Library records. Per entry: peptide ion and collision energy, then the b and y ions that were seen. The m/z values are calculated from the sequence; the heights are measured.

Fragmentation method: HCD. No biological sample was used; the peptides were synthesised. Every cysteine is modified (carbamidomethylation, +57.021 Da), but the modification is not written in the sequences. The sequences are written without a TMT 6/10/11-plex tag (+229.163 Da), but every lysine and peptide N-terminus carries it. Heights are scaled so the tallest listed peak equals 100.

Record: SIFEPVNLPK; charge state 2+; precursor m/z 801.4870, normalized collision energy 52
317.202 100 b1
376.276 15 y1
430.286 39 b2
473.328 25 y2
577.355 15 b3
586.413 1 y3
706.397 12 b4
803.450 3 b5

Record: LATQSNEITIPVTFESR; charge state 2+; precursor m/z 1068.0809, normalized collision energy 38
175.119 35 y1
262.151 71 y2
343.254 100 b1
391.194 5 y3
414.291 79 b2
515.339 41 b3
538.262 11 y4
639.310 15 y5
643.398 39 b4
730.430 22 b5
738.378 4 y6
835.431 95 y7
844.473 26 b6
948.515 16 y8
973.515 54 b7
1049.563 27 y9
1086.599 27 b8
1162.647 23 y10
1187.647 29 b9
1291.689 8 y11
1300.731 10 b10
1405.732 12 y12
1492.764 16 y13
1620.823 7 y14
1721.870 8 y15
1792.908 7 y16

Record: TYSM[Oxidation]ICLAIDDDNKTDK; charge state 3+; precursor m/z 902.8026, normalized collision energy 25
376.276 50 y1
532.329 100 y5(2+)
589.843 50 y6(2+)
647.356 50 y7(2+)
1166.066 50 b16(2+)

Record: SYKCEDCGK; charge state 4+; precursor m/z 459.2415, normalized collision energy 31
217.152 4 y2(2+)
297.168 16 y3(2+)
376.276 40 y1
419.265 100 b3(2+)
433.297 98 y2
480.266 15 b2
499.281 28 b4(2+)
563.802 31 b5(2+)
593.328 53 y3
621.315 51 b6(2+)
677.847 5 y7(2+)
708.355 36 y4
837.397 6 y5

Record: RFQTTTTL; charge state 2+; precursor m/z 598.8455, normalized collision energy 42
132.102 60 y1
233.150 100 y2
381.727 32 b4(2+)
386.271 38 b1
432.250 83 b5(2+)
482.774 49 b6(2+)
533.340 52 b2
661.398 11 b3
762.446 15 b4
863.494 23 b5
964.541 11 b6

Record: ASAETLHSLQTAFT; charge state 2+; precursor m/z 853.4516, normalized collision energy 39
267.134 6 y2
301.207 11 b1
388.239 8 b2
459.276 12 b3
470.258 82 b7(2+)
513.775 100 b8(2+)
567.277 2 y5
570.317 14 b9(2+)
588.319 39 b4
634.346 18 b10(2+)
684.870 3 b11(2+)
689.367 85 b5
720.388 2 b12(2+)
802.451 99 b6
939.510 11 b7
1026.542 4 b8